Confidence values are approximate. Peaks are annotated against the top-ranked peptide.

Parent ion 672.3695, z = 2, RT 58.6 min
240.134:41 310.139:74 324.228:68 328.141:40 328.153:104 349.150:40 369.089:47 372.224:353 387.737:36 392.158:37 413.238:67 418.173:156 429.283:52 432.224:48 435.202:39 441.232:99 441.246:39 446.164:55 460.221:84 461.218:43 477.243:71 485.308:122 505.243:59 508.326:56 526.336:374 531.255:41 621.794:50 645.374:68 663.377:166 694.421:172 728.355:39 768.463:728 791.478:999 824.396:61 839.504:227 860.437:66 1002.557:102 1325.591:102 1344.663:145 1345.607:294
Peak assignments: 372.224: y3 +PQK | 485.308: y4 +L | 768.463: y7 +PSV | 839.504: y8 +A | 1002.557: y9 +Y | 505.243: b5 | 477.243: a5 | 663.377: p-H2O 2+ | 349.150: int(NYA) | 392.158: int(GGNY)
Proposed sequence: LGGNYAPSVLPQK, probability 90%
PTMs: none; Theoretical neutral mass: 1342.7245 Da; Bond coverage: 5 of 12; From protein: Branched-chain-amino-acid aminotransferase, mitochondrial (eca39, O14370); Protein positions: 257-269; Protein's organism: Schizosaccharomyces pombe

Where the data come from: Derived from Schizosaccharomyces pombe 927. Anti-cMyc immunoprecipitation from mitochondria (Mg2+), short SDS-PAGE migration, Coomassie staining, in-gel trypsin digestion; nanoElute C18 Aurora column 100 min gradient, timsTOF Pro PASEF DDA, m/z 100-1700. Recorded for this sample: material: mitochondria; extract: anti-cMyc immunoprecipitate. Proteins were proteolysed with trypsin. Acquisition instrument: timsTOF Pro.